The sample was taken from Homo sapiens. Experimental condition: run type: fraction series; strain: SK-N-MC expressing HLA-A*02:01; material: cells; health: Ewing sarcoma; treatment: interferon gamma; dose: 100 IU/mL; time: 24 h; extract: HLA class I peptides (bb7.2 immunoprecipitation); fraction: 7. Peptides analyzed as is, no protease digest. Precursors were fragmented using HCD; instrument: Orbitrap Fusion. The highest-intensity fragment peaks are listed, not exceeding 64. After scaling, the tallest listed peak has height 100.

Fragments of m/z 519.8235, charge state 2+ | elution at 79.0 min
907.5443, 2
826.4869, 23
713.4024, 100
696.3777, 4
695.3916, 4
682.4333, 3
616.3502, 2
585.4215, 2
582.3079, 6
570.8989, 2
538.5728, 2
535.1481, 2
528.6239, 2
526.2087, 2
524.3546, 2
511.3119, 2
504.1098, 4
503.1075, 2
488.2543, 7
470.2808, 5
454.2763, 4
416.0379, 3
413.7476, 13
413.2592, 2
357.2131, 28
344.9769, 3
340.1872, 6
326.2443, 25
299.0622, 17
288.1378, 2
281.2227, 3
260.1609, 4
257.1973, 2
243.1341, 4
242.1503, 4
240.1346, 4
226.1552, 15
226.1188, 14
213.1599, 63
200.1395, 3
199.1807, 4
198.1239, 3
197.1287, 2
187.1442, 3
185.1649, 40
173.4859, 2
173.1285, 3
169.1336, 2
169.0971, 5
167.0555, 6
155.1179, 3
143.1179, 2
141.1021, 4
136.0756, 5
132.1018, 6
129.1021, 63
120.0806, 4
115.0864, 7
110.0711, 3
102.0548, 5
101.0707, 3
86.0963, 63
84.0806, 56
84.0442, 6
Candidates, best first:
#1 VLIPKMPQL	99%
Elemental formula: C49H87N11O11S
Calculated monoisotopic mass: 1037.6307 Da
Matched intensity: 73%
Cleavages seen: 7 of 8
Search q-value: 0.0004
Taxon: Homo sapiens
Order not shown by the fragments: V1-L2
Assignments: y1 132.1018 | y2 260.1609 | y3 357.2131 | y4 488.2543 | y5 616.3502 | y6 713.4024 | y7 826.4869 | y7^2 413.7476 | b2 213.1599 | b3 326.2443 | b6 682.4333 | b8 907.5443 | b8^2 454.2763 | y2-H2O 242.1503 | y2-NH3 243.1341 | y3-NH3 340.1872 | y6-NH3 696.3777 | a2 185.1649 | prec-NH3^2 511.3119 | internal PQ-CO 198.1239 | internal PQ 226.1188 | internal PK 226.1552 | internal IPKM 470.2808 | internal PKMPQ 582.3079 | imm. Q-NH3 84.0442 | imm. K-NH3 84.0806 | imm. L/I 86.0963 | imm. Q 101.0707